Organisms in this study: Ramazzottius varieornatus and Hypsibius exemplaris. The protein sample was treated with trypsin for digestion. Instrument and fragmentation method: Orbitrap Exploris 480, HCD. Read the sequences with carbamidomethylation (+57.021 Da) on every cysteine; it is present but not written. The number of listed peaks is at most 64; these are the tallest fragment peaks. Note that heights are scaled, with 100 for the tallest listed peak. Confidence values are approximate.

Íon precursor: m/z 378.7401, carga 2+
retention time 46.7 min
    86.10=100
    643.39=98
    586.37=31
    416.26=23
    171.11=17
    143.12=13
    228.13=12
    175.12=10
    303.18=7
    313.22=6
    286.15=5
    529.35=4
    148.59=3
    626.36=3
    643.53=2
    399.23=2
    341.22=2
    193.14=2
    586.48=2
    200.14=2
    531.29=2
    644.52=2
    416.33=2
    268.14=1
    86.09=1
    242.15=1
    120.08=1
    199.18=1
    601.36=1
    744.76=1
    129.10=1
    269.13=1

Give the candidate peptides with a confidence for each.
LGGILQR (0.99)

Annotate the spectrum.
  86.10 L/I immonium
  143.12 a2
  171.11 b2
  175.12 y1
  200.14 a3
  228.13 b3
  242.15 int LQ
  286.15 y2-NH3
  303.18 y2
  313.22 a4
  341.22 b4
  399.23 y3-NH3
  416.26 y3
  529.35 y4
  586.37 y5
  626.36 y6-NH3
  643.39 y6

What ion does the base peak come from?
At m/z 86.10: L/I immonium, corresponding to the immonium ion of leucine or isoleucine.

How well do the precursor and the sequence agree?
Calculation gives m/z 378.7400, hence an error of +0.4 ppm.